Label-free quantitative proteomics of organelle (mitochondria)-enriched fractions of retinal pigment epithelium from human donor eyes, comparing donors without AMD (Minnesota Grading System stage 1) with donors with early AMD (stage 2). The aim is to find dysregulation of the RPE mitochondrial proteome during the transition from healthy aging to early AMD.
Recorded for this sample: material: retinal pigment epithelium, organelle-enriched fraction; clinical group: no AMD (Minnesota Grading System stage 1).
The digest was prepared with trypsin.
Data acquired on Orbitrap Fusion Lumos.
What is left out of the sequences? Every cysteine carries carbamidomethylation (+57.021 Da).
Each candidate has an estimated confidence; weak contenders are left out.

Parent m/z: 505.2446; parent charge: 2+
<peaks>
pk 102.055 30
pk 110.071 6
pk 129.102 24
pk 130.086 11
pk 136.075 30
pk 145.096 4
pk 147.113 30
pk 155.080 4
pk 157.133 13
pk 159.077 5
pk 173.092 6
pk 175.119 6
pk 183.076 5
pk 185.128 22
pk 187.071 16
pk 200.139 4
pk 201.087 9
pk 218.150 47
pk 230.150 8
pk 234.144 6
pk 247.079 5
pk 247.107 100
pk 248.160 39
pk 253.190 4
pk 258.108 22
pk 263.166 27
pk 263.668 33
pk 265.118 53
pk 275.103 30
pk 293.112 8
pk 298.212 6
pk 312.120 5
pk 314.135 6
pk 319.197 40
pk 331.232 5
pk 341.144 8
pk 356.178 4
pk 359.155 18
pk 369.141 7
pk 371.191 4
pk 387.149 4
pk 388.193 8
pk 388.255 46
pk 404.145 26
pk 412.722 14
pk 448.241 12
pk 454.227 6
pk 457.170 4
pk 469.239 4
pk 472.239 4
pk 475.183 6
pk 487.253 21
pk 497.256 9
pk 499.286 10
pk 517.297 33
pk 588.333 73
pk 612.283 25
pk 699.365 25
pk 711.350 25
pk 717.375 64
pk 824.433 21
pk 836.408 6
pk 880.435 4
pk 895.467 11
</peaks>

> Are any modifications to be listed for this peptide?
No reportable modification.

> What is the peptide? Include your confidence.
EYEAEGIAK (prob. 99%)

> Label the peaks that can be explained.
y1 147.113 | y2 218.150 | y3 331.232 | y4 388.255 | y5 517.297 | y6 588.333 | y7 717.375 | y8 880.435 | b2 293.112 | y1-H2O 129.102 | y1-NH3 130.086 | y2-H2O 200.139 | y5-H2O 499.286 | y7-H2O 699.365 | b2-H2O 275.103 | b3-H2O 404.145 | b4-H2O 475.183 | a1 102.055 | a2 265.118 | IA-CO internal 157.133 | EG-CO internal 159.077 | EA-CO internal 173.092 | EA-H2O internal 183.076 | IA internal 185.128 | EG internal 187.071 | EA internal 201.087 | AEG internal 258.108 | AEGI internal 371.191 | EAEG internal 387.149 | imm. Y 136.075

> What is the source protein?
Methylcrotonoyl-CoA carboxylase beta chain, mitochondrial (MCCC2, Q9HCC0), residues 412 to 420.

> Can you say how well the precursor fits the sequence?
The expected m/z is 505.2455, making the error -1.7 ppm.